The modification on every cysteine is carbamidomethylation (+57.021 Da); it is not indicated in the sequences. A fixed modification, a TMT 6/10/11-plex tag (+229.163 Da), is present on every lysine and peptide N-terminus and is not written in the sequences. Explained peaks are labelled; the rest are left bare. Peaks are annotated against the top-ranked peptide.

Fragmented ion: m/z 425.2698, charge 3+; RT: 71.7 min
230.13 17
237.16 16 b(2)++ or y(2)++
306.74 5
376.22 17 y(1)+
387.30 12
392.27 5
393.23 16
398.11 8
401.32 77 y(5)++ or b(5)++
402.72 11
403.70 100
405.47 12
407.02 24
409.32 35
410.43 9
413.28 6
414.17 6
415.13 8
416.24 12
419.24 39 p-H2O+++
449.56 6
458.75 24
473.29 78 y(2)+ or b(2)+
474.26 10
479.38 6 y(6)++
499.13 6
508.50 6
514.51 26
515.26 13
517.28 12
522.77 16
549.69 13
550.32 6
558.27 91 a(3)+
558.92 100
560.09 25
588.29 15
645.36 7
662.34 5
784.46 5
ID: SRLQSPK
Est. probability: 35%
Competing matches: SRIQSPK (35%)
Mass alone cannot separate the I and L versions.

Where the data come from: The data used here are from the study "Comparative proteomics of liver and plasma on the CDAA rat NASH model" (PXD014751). Sample species: Rattus norvegicus. Experimental condition: strain: Han Wistar (RjHan:WI); time: 12 weeks on diet; diet: CDAA and CSAA animals mixed in one TMT plex. Proteins were subjected to digestion with trypsin. Precursors were fragmented using CID; instrument: Orbitrap Fusion Lumos. MS2 resolution: low (0.5 m/z tolerance).